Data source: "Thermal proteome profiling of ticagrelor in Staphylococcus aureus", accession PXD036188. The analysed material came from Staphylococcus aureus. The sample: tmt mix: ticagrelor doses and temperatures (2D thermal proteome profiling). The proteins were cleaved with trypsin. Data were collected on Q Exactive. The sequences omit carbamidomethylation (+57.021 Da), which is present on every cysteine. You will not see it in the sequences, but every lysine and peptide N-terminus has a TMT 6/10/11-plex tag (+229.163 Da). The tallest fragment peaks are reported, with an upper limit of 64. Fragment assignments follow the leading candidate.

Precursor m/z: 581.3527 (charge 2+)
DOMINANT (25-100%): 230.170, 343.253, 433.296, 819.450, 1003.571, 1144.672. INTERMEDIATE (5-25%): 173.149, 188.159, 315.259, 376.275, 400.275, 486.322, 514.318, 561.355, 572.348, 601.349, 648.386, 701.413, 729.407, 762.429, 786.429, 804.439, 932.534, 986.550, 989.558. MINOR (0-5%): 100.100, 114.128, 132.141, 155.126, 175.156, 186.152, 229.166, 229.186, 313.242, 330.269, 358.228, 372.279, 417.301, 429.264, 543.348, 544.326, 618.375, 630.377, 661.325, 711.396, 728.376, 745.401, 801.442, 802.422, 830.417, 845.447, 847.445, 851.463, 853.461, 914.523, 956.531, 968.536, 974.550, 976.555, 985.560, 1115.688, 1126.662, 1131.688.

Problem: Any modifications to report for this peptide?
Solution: No modification to report.

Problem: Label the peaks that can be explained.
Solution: 376.275 y1, 433.296 y2, 561.355 y3, 648.386 y4, 762.429 y5, 819.450 y6, 343.253 b1, 400.275 b2, 514.318 b3, 601.349 b4, 729.407 b5, 786.429 b6, 544.326 y3-NH3, 630.377 y4-H2O, 745.401 y5-NH3, 801.442 y6-H2O, 802.422 y6-NH3, 711.396 b5-H2O, 315.259 a1, 372.279 a2, 486.322 a3, 701.413 a5, 572.348 prec-H2O++, 230.170 whole tag

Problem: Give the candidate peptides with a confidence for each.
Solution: LGNSQGK
Chance of being right: 99%

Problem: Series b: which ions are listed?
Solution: b1, b2, b3, b4, b5 and b6.

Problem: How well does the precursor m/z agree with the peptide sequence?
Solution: Error -0.9 ppm vs. calculated m/z 581.3532.

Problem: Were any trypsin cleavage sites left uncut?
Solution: Zero.